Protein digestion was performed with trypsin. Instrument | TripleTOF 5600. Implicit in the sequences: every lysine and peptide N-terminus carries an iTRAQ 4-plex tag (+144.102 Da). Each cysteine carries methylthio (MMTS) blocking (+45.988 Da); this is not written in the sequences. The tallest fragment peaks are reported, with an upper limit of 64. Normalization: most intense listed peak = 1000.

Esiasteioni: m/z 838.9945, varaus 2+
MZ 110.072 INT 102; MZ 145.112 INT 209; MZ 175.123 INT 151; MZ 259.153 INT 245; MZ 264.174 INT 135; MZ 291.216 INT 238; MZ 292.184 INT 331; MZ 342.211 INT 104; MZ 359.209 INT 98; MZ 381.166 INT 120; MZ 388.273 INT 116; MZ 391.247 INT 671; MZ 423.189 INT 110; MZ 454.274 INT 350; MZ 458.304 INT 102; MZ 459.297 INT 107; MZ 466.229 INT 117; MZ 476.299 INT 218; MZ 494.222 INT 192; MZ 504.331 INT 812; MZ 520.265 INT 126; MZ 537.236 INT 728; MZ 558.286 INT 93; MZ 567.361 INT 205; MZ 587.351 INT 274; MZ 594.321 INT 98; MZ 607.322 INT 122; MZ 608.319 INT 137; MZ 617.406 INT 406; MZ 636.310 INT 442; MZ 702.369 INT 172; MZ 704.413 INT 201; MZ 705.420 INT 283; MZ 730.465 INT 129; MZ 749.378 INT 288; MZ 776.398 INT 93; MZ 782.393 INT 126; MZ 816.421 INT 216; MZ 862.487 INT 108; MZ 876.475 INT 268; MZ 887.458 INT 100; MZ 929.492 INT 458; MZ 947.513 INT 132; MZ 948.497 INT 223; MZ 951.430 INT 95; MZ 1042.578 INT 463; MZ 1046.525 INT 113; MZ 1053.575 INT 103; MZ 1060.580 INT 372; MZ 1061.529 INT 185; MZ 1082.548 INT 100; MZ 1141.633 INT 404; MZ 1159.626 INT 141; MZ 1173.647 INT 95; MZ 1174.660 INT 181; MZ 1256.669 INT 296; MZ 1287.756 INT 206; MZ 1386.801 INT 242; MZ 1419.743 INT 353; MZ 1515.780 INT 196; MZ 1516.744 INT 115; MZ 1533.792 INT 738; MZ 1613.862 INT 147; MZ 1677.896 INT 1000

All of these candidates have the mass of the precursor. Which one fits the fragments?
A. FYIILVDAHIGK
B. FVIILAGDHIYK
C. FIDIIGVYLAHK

B
Matched b and y ions: 3 for A, 13 for B and 3 for C.

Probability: 99%
What each peak is:
291.216	y1
454.274	y2
567.361	y3
704.413	y4
876.475	y6
947.513	y7
1060.580	y8
587.351	y9++
292.184	b1
391.247	b2
504.331	b3
617.406	b4
1386.801	b11
929.492	y7-H2O
1042.578	y8-H2O
110.072	immonium H